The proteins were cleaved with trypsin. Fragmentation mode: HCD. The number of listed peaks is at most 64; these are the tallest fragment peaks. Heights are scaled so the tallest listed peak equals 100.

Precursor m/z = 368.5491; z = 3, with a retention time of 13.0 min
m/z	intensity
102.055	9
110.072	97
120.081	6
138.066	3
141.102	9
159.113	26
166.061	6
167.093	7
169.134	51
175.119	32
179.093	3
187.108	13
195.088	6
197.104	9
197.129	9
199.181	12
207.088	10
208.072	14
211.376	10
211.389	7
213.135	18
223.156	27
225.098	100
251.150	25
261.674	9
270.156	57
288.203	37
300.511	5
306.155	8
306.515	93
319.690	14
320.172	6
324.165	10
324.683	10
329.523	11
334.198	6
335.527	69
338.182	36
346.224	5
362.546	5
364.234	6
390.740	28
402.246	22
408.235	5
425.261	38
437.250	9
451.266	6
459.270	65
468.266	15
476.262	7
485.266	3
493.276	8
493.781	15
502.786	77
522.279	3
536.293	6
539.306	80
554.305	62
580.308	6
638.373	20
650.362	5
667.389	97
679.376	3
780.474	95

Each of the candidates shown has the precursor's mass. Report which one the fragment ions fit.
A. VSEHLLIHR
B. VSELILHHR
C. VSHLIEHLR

C
b and y ions matched in the spectrum: 7 for A, 4 for B and 15 for C.

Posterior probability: 99%
Assignments: 175.119: y1; 288.203: y2; 425.261: y3; 213.135: y3^2; 554.305: y4; 667.389: y5; 334.198: y5^2; 780.474: y6; 390.740: y6^2; 459.270: y7^2; 306.515: y7^3; 502.786: y8^2; 335.527: y8^3; 187.108: b2; 324.165: b3; 437.250: b4; 679.376: b6; 408.235: y3-NH3; 536.293: y4-H2O; 650.362: y5-NH3; 493.781: y8-H2O^2; 306.155: b3-H2O; 159.113: a2; 362.546: p-H2O^3; 197.104: SH-CO internal; 207.088: SH-H2O internal; 223.156: HL-CO internal; 225.098: SH internal; 251.150: HL internal; 320.172: SHL-H2O internal; 338.182: SHL internal; 364.234: HLI internal; 451.266: SHLI internal; 493.276: HLIE internal; 102.055: imm(E); 110.072: imm(H)